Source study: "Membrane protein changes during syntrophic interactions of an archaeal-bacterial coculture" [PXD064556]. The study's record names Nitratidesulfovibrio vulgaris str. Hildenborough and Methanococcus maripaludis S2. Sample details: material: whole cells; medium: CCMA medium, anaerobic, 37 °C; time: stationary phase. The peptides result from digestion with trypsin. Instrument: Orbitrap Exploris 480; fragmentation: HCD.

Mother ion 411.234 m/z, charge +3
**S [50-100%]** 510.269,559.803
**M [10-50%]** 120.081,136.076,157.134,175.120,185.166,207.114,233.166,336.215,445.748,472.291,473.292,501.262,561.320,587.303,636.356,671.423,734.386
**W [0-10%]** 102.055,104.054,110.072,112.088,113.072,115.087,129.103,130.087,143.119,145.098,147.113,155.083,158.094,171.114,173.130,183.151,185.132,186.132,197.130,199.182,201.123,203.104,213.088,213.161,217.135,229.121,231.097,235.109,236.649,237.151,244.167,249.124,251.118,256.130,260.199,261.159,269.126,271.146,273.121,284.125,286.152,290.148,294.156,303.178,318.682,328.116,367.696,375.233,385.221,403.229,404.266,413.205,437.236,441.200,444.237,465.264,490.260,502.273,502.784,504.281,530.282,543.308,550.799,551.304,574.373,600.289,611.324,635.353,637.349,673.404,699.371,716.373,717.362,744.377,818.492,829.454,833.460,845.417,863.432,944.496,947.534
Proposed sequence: LVERPFSLDR, 99%
Modified residues: none
Chemical formula: C55H90N16O16
Explained intensity: 53%
Bonds covered: 8 of 9
Neutral mass: 1230.680 Da
Residues whose order the peaks leave open: P5-F6
Assigned peaks:
175.120,y1+
290.148,y2+
403.229,y3+
490.260,y4+
734.386,y6+
367.696,y6++
445.748,y7++
510.269,y8++
559.803,y9++
213.161,b2+
829.454,b7+
158.094,y1-NH3+
273.121,y2-NH3+
385.221,y3-H2O+
716.373,y6-H2O+
717.362,y6-NH3+
437.236,y7-NH3++
501.262,y8-H2O++
550.799,y9-H2O++
185.166,a2+
173.130,int. SL-CO
201.123,int. SL
207.114,int. FS-CO
229.121,int. VE
235.109,int. FS
286.152,int. ER
102.055,immonium E
112.088,immonium R-NH3
120.081,immonium F